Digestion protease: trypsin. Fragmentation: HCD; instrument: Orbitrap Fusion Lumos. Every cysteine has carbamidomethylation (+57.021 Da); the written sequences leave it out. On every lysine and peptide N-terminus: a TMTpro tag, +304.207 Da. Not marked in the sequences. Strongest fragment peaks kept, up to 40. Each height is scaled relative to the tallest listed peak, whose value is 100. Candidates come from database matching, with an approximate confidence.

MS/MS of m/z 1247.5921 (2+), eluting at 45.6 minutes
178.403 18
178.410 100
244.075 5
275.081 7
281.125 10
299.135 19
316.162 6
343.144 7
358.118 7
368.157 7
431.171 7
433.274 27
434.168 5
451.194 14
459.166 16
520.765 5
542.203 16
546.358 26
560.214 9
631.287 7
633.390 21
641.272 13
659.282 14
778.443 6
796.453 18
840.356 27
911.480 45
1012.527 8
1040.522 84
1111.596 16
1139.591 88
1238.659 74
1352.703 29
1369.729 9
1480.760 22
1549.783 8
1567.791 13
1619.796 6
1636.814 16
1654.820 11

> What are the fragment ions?
840.36: y7, 433.27: b1, 546.36: b2, 633.39: b3, 796.45: b4, 911.48: b5, 1040.52: b6, 1139.59: b7, 1238.66: b8, 1352.70: b9, 1480.76: b10, 1567.79: b11, 1654.82: b12, 778.44: b4-H2O, 1549.78: b11-H2O, 1636.81: b12-H2O, 1012.53: a6, 1111.60: a7, 275.08: int. NC, 281.13: int. PSN-H2O, 299.14: int. PSN, 459.17: int. PSNC, 560.21: int. PSNCT, 659.28: int. PSNCTV

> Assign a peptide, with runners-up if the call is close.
{"QLSYDEVVNQSSPSNCTVY": "99%"}

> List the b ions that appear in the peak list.
b1, b2, b3, b4, b5, b6, b7, b8, b9, b10, b11 and b12.

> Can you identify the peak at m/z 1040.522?
m/z 1040.522: b6, the first 6 residues (QLSYDE), charge 1+.

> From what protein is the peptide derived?
Cytotoxic granule associated RNA binding protein TIA1 (TIA1, P31483), residues 199 to 217.

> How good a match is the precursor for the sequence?
Expected m/z 1247.5900; deviation +1.7 ppm.